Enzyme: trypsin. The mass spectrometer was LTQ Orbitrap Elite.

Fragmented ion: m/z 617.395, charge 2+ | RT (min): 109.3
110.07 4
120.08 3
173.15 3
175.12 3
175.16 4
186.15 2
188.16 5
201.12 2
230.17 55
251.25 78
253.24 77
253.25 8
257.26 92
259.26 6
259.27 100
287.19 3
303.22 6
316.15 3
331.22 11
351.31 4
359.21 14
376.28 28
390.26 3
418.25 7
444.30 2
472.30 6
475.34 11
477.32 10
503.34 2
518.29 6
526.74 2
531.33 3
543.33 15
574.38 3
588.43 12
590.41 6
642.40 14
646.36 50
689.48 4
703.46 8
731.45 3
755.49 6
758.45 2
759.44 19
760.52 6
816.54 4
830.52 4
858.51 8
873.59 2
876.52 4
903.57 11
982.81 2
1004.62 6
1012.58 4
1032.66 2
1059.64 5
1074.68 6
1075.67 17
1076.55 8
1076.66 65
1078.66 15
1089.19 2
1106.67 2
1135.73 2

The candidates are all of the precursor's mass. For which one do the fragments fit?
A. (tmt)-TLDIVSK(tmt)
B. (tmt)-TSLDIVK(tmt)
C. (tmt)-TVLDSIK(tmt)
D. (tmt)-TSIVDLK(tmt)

B, sequence (tmt)-TSLDIVK(tmt).

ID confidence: very high, 99%
Fragment assignments: 230.17 (cleaved tag), 303.22 (a1), 316.15 (internal-SLD), 331.22 (b1), 376.28 (y1), 390.26 (a2), 418.25 (b2), 475.34 (y2), 503.34 (a3), 531.33 (b3), 588.43 (y3), 646.36 (b4), 703.46 (y4), 731.45 (a5), 759.44 (b5), 816.54 (y5), 830.52 (a6), 858.51 (b6), 903.57 (y6)